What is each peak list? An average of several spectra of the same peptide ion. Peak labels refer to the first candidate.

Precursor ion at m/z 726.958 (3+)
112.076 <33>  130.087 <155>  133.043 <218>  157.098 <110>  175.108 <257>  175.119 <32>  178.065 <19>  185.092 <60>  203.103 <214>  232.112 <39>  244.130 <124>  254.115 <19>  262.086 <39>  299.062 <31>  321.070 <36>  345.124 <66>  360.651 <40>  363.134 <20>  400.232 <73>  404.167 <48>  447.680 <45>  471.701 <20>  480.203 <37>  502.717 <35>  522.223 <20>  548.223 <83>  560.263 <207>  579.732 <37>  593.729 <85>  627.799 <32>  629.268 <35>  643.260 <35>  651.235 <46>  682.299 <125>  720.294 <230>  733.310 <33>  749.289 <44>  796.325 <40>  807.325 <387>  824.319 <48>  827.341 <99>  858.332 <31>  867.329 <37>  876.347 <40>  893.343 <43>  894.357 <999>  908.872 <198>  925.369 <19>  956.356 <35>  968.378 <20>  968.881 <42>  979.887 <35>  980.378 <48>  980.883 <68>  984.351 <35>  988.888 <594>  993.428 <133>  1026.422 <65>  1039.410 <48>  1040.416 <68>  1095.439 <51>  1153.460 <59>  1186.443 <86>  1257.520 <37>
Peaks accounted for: 133.043: immonium C(cam), 175.108: a2, 185.092: b2-18, 203.103: b2, 244.130: y2, 262.086: TC(cam) internal, 321.070: C(cam)C(cam) internal, 345.124: b3-18, 360.651: y5^2+, 363.134: b3, 400.232: y3, 404.167: y6^2+, 447.680: y7^2+, 480.203: C(cam)YR internal, 560.263: y4, 593.729: b9^2+, 643.260: b10^2+, 682.299: b5, 720.294: y5, 749.289: y12^2+, 807.325: y6, 827.341: y13^2+, 876.347: y7-18, 894.357: y7, 908.872: y14^2+, 968.378: b15^2+, 968.881: b15^2+ M+1, 979.887: y15-18^2+, 980.378: y15-17^2+, 980.883: y15-17^2+ M+1, 988.888: y15^2+, 993.428: y8, 1026.422: b8, 1039.410: y16^2+, 1153.460: y9, 1186.443: b9
Best hit: TTC(cam)YRPSC(cam)C(cam)VSSC(cam)C(cam)RPQ (firm, 99%)
Mods: carbamidomethylation on C3, carbamidomethylation on C8, carbamidomethylation on C9, carbamidomethylation on C13 and carbamidomethylation on C14
Molecular formula: C83H135N29O30S5
Theoretical neutral mass: 2177.8533 Da
Residues the ladder does not order: P6-C8, P16-Q17

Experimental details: Sample organism: Homo sapiens. Dissociation method: HCD.